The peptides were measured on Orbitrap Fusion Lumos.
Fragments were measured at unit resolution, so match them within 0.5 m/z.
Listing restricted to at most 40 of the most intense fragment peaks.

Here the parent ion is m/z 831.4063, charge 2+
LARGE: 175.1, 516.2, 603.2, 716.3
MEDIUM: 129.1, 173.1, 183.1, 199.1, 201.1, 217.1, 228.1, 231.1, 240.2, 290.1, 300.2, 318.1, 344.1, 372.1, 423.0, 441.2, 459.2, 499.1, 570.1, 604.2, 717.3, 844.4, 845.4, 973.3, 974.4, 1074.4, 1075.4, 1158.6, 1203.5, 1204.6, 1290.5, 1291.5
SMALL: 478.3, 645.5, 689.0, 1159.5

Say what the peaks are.
y1 (175.1), y2 (290.1), y4 (516.2), y5 (603.2), y6 (716.3), y7 (844.4), y7^2 (423.0), y8 (973.3), y9 (1074.4), y10 (1203.5), y11 (1290.5), b3 (372.1), b4 (459.2), y4-NH3 (499.1), y8-H2O^2 (478.3), b4-H2O (441.2), b5-H2O (570.1), a2 (231.1), a3 (344.1), y5 M+1 (604.2), y6 M+1 (717.3), y7 M+1 (845.4), y8 M+1 (974.4), y9 M+1 (1075.4), y10 M+1 (1204.6), y11 M+1 (1291.5)

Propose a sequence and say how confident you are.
{"(-nh3)-QFLSETEKLSPEDR": 0.99}

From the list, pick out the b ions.
b3 and b4.

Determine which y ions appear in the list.
y1, y2, y4, y5, y6, y7, y8, y9, y10 and y11.

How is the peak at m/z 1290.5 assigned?
The ion at m/z 1290.5 is y11, corresponding to the last 11 residues (SETEKLSPEDR), charge 1+.